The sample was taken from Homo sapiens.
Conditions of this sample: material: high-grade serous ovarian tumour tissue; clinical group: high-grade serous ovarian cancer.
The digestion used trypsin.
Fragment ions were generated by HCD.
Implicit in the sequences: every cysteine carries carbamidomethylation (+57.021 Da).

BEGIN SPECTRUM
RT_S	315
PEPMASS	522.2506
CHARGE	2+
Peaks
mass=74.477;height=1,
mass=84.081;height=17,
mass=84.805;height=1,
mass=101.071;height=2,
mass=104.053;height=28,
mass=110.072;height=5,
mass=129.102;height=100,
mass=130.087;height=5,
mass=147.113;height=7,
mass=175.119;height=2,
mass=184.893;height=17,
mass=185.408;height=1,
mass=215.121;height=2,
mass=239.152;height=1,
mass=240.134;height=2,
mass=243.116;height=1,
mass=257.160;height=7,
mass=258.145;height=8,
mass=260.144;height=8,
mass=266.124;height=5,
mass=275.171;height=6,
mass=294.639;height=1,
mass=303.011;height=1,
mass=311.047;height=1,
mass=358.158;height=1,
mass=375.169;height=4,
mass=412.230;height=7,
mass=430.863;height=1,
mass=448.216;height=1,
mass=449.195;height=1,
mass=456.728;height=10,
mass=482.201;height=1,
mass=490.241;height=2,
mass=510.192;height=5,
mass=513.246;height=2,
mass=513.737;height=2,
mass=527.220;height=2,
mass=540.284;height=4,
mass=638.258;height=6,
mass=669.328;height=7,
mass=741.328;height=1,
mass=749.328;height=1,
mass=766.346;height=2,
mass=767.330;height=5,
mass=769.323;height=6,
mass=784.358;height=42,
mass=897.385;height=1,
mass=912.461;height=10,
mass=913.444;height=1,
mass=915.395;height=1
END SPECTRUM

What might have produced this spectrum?
MKDEQHQK
Estimated probability: 99%

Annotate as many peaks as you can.
84.081 immonium K-NH3, 101.071 immonium Q, 104.053 immonium M, 110.072 immonium H, 129.102 y1-H2O, 130.087 y1-NH3, 147.113 y1, 243.116 b2-NH3, 257.160 y2-H2O, 258.145 y2-NH3, 260.144 b2, 266.124 internal QH, 275.171 y2, 375.169 b3, 412.230 y3, 448.216 y7-NH3++, 449.195 b7++, 456.728 y7++, 510.192 internal DEQH, 513.246 precursor-H2O++, 513.737 precursor-NH3++, 540.284 y4, 669.328 y5, 741.328 a6, 766.346 y6-H2O, 767.330 y6-NH3, 769.323 b6, 784.358 y6, 897.385 b7, 912.461 y7

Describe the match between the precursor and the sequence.
The calculated m/z is 522.2506, so the error is +0.1 ppm.

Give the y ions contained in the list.
y1, y2, y3, y4, y5, y6 and y7.

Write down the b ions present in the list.
b2, b3, b6 and b7.

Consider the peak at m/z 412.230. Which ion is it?
mz=412.230; ion=y3; description=the last 3 residues (HQK), charge 1+